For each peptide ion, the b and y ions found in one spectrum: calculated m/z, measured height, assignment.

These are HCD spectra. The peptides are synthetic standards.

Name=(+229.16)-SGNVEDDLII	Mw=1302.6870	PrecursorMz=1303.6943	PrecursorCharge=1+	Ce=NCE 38
#Product m/z,height,assignment
317.202,16,b1
374.224,11,b2
488.267,56,b3
587.335,19,b4
716.378,17,b5
831.405,29,b6
946.432,100,b7
1059.516,16,b8
1172.600,3,b9

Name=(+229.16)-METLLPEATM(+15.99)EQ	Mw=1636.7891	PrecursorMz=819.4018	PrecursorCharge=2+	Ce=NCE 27
#Product m/z,height,assignment
147.076,5,y1
276.119,7,y2
361.211,1,b1
423.154,11,y3
490.253,2,b2
524.202,8,y4
591.301,5,b3
595.239,2,y5
704.385,26,b4
817.469,100,b5
821.335,31,y7
914.522,1,b6
934.419,3,y8
1043.564,14,b7
1114.602,14,b8
1215.649,9,b9
1362.685,5,b10
1491.727,3,b11

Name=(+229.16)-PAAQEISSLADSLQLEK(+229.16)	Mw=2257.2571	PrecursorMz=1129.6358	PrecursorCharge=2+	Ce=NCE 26
#Product m/z,height,assignment
376.276,100,y1
505.318,50,y2
726.398,50,b5
839.482,50,b6
946.577,100,y6

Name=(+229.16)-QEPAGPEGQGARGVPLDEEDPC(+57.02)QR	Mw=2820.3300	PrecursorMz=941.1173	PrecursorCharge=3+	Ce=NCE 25
#Product m/z,height,assignment
175.119,1,y1
358.229,2,b1
487.271,8,b2
560.261,58,y4
629.772,1,y10^2
675.288,2,y5
704.363,2,b12^2
782.407,5,b14^2
887.476,4,b16^2
933.373,9,y7
938.478,4,b7
944.989,22,b17^2
1009.511,2,b18^2
1074.032,4,b19^2
1123.558,1,b9
1131.545,100,b20^2
1168.040,11,y22^2
1232.562,3,y23^2
1258.537,2,y10
1324.116,1,b23^2

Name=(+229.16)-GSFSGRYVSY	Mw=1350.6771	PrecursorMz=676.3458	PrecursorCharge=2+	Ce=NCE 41
#Product m/z,height,assignment
182.081,53,y1
269.113,53,y2
287.192,23,b1
374.224,47,b2
411.227,100,b6^2
492.759,27,b7^2
521.292,97,b3
542.293,13,b8^2
585.809,13,b9^2
608.324,83,b4
665.346,73,b5
744.367,27,y6
831.400,20,y7
978.468,20,y8
1065.500,23,y9

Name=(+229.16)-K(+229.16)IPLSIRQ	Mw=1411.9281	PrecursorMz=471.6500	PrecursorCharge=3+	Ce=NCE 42
#Product m/z,height,assignment
147.076,15,y1
294.218,100,b1^2
303.178,7,y2
350.760,78,b2^2
357.219,5,y6^2
399.286,8,b3^2
416.262,4,y3
455.828,61,b4^2
499.344,75,b5^2
503.294,15,y4
555.886,16,b6^2
587.428,20,b1
616.378,11,y5
700.512,8,b2
713.430,59,y6
826.515,10,y7

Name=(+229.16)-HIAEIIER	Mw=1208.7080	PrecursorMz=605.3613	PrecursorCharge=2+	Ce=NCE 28
#Product m/z,height,assignment
175.119,100,y1
304.162,5,y2
340.700,14,b4^2
367.229,79,b1
397.242,30,b5^2
417.246,5,y3
453.784,10,b6^2
480.313,44,b2
518.305,12,b7^2
530.330,57,y4
551.350,14,b3
659.372,13,y5
680.393,69,b4
730.409,58,y6
793.477,48,b5
843.493,80,y7
906.561,29,b6
1035.604,64,b7

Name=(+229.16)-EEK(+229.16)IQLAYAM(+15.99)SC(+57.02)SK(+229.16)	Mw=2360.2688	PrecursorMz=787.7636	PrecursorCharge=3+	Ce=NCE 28
#Product m/z,height,assignment
376.276,11,y1
423.260,6,b3^2
463.308,17,y2
479.802,11,b4^2
543.832,50,b5^2
600.374,50,b6^2
623.338,17,y3
635.892,100,b7^2
710.370,39,y4
717.424,72,b8^2
752.942,67,b9^2
826.460,17,b10^2
857.406,17,y5
869.976,6,b11^2
928.443,17,y6
1091.506,11,y7
1162.543,6,y8

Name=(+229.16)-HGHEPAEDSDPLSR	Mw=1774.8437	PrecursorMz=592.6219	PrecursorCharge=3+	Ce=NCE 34
#Product m/z,height,assignment
175.119,6,y1
236.648,2,y4^2
262.151,4,y2
281.158,46,b3^2
345.680,83,b4^2
367.229,9,b1
375.235,1,y3
394.206,35,b5^2
424.251,11,b2
429.725,20,b6^2
472.288,100,y4
494.246,13,b7^2
543.757,66,y10^2
551.759,12,b8^2
561.310,33,b3
587.315,11,y5
595.275,2,b9^2
608.278,1,y11^2
652.789,22,b10^2
674.347,17,y6
690.352,65,b4
701.315,1,b11^2
789.374,19,y7
918.416,20,y8
989.453,14,y9
1086.506,26,y10
1215.549,1,y11

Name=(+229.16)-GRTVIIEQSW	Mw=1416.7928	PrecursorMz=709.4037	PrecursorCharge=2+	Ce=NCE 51
#Product m/z,height,assignment
205.097,100,y1
287.192,28,b1
292.129,31,y2
378.750,41,b5^2
435.292,10,b6^2
443.293,41,b2
499.813,7,b7^2
544.340,34,b3
643.409,83,b4
756.493,52,b5
869.577,10,b6
998.620,7,b7

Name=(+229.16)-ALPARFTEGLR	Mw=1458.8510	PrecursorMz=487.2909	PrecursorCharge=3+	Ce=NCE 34
#Product m/z,height,assignment
175.119,89,y1
288.161,3,y5^2
288.203,3,y2
301.207,25,b1
345.224,58,y3
361.695,3,y6^2
369.745,44,b5^2
414.291,100,b2
439.746,4,y7^2
443.279,5,b6^2
474.267,27,y4
493.803,11,b7^2
511.344,2,b3
523.791,20,y9^2
558.324,47,b8^2
575.315,36,y5
580.333,13,y10^2
582.381,19,b4
586.835,87,b9^2
643.377,52,b10^2
722.383,34,y6
1172.662,2,b9

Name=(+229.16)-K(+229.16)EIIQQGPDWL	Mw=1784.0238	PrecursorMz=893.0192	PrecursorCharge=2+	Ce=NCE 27
#Product m/z,height,assignment
318.181,3,y2
530.261,8,y4
535.852,4,b5^2
587.282,10,y5
587.428,2,b1
599.882,14,b6^2
628.392,13,b7^2
676.919,3,b8^2
715.341,6,y6
716.471,3,b2
734.432,100,b9^2
827.472,49,b10^2
829.555,6,b3
843.400,4,y7
942.639,12,b4
956.484,1,y8
1070.697,11,b5
1198.756,10,b6
1255.777,7,b7
1467.857,1,b9